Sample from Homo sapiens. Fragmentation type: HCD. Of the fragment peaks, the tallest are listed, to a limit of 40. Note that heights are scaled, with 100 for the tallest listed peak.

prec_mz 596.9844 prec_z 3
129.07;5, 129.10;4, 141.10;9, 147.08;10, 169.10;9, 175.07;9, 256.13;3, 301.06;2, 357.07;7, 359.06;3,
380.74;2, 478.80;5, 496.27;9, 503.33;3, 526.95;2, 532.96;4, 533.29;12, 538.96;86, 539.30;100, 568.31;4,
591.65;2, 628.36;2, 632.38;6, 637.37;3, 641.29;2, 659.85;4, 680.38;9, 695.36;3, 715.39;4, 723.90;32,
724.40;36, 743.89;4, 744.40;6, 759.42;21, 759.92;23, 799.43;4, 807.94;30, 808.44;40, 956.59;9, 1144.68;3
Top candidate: SSPASSQSTPVKETVRK
P(correct): 99%
Mods: none
Calculated mass: 1787.9377 Da
Precursor mass error: -3.6 ppm
Explained intensity: 83%
Cleavages seen: 9 of 16
Organism: Homo sapiens
Measured neutral mass: 1787.931 Da
Order taken from the database: S6-Q7, S8-T9, P10-V11, T14-K17
Identified fragments:
m/z 129.10: y1-H2O
m/z 147.08: a2
m/z 175.07: b2
m/z 256.13: internal SPA
m/z 380.74: y6++
m/z 478.80: y8++
m/z 503.33: y4
m/z 538.96: y15+++
m/z 539.30: y15+++ isotope
m/z 628.36: y11-NH3++
m/z 632.38: y5
m/z 680.38: y12++
m/z 715.39: y13-NH3++
m/z 723.90: y13++
m/z 724.40: y13++ isotope
m/z 759.42: y14++
m/z 759.92: y14++ isotope
m/z 799.43: y15-NH3++
m/z 807.94: y15++
m/z 808.44: y15++ isotope
m/z 956.59: y8
m/z 1144.68: y10